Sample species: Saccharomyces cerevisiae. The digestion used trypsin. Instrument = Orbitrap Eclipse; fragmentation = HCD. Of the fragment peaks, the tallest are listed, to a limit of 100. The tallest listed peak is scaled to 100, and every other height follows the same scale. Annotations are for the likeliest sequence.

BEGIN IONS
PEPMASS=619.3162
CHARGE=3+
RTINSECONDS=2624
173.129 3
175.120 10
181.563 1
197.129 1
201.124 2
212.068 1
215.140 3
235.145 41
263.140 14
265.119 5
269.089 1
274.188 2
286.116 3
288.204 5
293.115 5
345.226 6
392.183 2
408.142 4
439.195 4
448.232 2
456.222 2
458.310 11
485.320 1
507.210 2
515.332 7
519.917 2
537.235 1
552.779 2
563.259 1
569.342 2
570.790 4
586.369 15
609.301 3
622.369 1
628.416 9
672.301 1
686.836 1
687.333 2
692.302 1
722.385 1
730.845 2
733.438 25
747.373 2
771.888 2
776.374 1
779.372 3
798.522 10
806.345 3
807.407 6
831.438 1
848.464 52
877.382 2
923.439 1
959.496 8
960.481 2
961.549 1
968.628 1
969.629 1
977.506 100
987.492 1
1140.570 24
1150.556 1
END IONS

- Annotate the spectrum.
  175.120 (y1), 215.140 (a2), 439.195 (y7^2), 448.232 (y3), 563.259 (y4), 622.369 (b5-H2O), 686.836 (y11^2), 687.333 (y11^2 13C), 692.302 (y5), 771.888 (y12^2), 806.345 (y6), 807.407 (y13^2), 848.464 (b7-H2O), 877.382 (y7), 961.549 (b8-H2O)

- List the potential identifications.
  1) ELAK(+42.01)RPELANEDWSR (99%)

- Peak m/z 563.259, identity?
  The ion observed at m/z 563.259 is y4. It represents the last 4 residues (DWSR), charge 1+.